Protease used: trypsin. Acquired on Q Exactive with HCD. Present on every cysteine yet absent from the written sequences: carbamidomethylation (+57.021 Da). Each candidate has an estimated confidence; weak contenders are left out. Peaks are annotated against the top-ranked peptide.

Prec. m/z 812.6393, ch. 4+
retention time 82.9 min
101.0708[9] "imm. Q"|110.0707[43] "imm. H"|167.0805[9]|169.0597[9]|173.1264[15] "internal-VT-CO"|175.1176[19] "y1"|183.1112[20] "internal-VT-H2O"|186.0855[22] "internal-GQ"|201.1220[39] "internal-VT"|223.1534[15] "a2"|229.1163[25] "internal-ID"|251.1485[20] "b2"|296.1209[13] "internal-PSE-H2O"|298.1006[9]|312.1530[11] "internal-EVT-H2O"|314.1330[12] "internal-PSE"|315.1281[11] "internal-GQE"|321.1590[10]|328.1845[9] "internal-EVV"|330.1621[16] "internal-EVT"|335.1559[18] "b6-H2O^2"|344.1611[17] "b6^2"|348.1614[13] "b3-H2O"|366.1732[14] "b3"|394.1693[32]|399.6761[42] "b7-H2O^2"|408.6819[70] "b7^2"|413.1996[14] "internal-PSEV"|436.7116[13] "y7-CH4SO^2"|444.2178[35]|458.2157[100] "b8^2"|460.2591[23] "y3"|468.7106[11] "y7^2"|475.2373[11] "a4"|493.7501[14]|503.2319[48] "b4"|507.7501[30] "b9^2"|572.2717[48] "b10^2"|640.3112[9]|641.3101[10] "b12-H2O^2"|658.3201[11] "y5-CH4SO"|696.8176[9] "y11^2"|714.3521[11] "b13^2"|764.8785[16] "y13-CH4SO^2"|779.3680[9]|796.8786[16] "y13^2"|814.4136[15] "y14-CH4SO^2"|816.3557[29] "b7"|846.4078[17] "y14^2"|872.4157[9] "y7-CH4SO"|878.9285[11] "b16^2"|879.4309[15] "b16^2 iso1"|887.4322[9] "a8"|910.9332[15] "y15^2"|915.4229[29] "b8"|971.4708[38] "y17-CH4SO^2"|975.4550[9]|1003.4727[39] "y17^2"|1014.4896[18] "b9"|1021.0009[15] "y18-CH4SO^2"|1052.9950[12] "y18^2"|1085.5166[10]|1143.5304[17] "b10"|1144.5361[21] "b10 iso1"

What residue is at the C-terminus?
Arginine, R.

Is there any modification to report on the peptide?
Yes, this peptide has oxidation on M24.

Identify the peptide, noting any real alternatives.
HIDHPSEVVEVGQEVTVEVLDVDM[Oxidation]DRER (confidence 99%)

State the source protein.
Small ribosomal subunit protein bS1 (rpsA, Q9S2K5), residues 247 to 274.

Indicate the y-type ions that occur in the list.
y1, y3, y7, y11, y13, y14, y15, y17 and y18.

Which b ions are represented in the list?
b2, b3, b4, b6, b7, b8, b9, b10, b13 and b16.

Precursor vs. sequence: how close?
Against the calculated m/z of 812.6438, the error is -5.6 ppm.